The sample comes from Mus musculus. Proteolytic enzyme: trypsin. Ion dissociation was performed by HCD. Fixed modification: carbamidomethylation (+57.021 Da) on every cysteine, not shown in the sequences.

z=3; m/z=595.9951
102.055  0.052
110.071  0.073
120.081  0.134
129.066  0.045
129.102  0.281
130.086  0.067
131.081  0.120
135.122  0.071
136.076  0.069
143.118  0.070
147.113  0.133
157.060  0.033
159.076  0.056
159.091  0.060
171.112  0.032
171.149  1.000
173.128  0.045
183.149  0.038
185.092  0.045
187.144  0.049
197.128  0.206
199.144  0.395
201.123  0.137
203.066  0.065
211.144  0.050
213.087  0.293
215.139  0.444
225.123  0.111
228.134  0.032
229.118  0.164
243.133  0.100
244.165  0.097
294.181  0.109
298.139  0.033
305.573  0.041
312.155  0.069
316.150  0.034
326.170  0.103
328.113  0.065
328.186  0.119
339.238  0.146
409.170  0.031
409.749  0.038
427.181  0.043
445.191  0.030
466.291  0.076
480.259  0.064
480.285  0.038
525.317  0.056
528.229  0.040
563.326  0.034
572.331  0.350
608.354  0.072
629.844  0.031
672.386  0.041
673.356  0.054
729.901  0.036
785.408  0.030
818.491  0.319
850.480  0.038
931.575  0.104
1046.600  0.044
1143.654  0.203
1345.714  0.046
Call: VVEISDPDLPLKWFK
Confidence in the match: 0.99
Other possibilities: none
PTMs: none; Chemical formula: C86H132N18O23; Precursor error: -4.4 ppm; Share of listed intensity explained: 82%; Protein match: Myosin-binding protein C, fast-type (Mybpc2, Q5XKE0); Organism: Mus musculus; Neutral mass: 1784.963 Da; Cleavage: one end was not made by the enzyme; Order not fixed by the main ion series: P10-L11
Fragment ions: 102.055 is E immonium, 120.081 is F immonium, 129.102 is y1-H2O, 130.086 is y1-NH3, 147.113 is y1, 159.091 is W immonium, 171.149 is a2, 173.128 is internal-IS-CO, 183.149 is internal-LP-CO, 185.092 is internal-DP-CO, 199.144 is b2, 201.123 is internal-IS, 203.066 is internal-SD, 211.144 is internal-LP, 213.087 is internal-DP, 215.139 is internal-EI-CO, 225.123 is internal-EI-H2O, 229.118 is internal-VE, 243.133 is internal-EI, 294.181 is y2, 298.139 is internal-ISD-H2O, 316.150 is internal-ISD, 326.170 is internal-PDL, 328.113 is internal-DPD, 328.186 is b3, 339.238 is internal-PLK, 409.749 is y6++, 445.191 is internal-EISD, 466.291 is y7++, 480.259 is y3, 525.317 is internal-PLKW, 563.326 is y9-H2O++, 572.331 is y9++, 608.354 is y4, 629.844 is y10++, 672.386 is internal-PLKWF, 673.356 is y11++, 729.901 is y12++, 818.491 is y6, 931.575 is y7, 1046.600 is y8, 1143.654 is y9, 1345.714 is y11